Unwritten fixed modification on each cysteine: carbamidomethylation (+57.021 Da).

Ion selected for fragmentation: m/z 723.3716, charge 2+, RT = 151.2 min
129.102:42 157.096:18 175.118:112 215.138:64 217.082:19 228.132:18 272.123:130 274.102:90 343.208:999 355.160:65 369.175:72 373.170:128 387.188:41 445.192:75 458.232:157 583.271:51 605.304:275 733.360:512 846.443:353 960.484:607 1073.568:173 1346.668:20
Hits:
#1 VGDTLNLQFDPAR	99%
Modified residues: none; Precursor error: -1.7 ppm; Bonds covered: 11 of 12; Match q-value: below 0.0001; Protein: Mannose/glucose ABC transporter-ATP binding subunit (gtsD, Q88P35); Species: Pseudomonas putida; Precursor neutral mass: 1444.729 Da; Order not shown by the fragments: P11-A12
Fragment ions:
m/z 343.208: y3+
m/z 960.484: y8+
m/z 733.360: y6+
m/z 846.443: y7+
m/z 605.304: y5+
m/z 1073.568: y9+
m/z 458.232: y4+
m/z 272.123: b3+
m/z 373.170: b4+
m/z 175.118: y1+
m/z 274.102: int(GDT)
m/z 355.160: b4-H2O+
m/z 215.138: int(TL)
m/z 583.271: b6-NH3+
m/z 129.102: a2+
m/z 387.188: int(GDTL)
m/z 1346.668: y12+
m/z 217.082: int(DT)
m/z 228.132: int(LN)
m/z 157.096: b2+

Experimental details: Sample origin: Pseudomonas putida KT2440. Sample conditions: strain: PaW85 (KT2440 isogenic); material: whole cells; genotype: wild type; medium: M9 glucose + casamino acids; time: mid-log phase. Proteolysis: trypsin. Instrument: LTQ Orbitrap XL.